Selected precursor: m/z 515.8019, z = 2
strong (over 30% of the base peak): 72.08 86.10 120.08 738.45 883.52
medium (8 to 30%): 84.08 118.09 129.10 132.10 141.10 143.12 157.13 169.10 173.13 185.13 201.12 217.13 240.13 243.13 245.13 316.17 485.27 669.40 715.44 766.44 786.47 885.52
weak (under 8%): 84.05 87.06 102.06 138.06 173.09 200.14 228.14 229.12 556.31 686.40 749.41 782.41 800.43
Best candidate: FPAIEKNIV
How sure: 0.99
PTMs: none | Molecular formula: C49H79N11O13 | Precursor error: +3.3 ppm | Protein: Midasin (MDN1, Q9NU22) | Organism: Homo sapiens | Observed mass: 1029.589 Da | Residues whose order the peaks leave open: I4-K6
Ions assigned: immonium V (72.08); immonium E-H2O (84.05); immonium K-NH3 (84.08); immonium L/I (86.10); immonium N (87.06); immonium E (102.06); y1 (118.09); immonium F (120.08); internal PA-CO (141.10); internal AI-CO (157.13); internal PA (169.10); internal AI (185.13); internal NI-CO (200.14); a2 (217.13); internal NI (228.14); internal IE (243.13); b2 (245.13); b3 (316.17); internal IEKN (485.27); b6 (686.40); y6 (715.44); b7-H2O (782.41); y7 (786.47); b7 (800.43); y8 (883.52)

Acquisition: Sample origin: Homo sapiens. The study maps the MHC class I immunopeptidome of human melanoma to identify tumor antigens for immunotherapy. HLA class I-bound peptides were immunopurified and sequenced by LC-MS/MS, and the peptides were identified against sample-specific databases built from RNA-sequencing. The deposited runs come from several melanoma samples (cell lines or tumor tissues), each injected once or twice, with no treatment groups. Recorded for this sample: extract: MHC class I immunoprecipitated peptides. Undigested sample; no protease applied. Acquisition was done on orbitrap.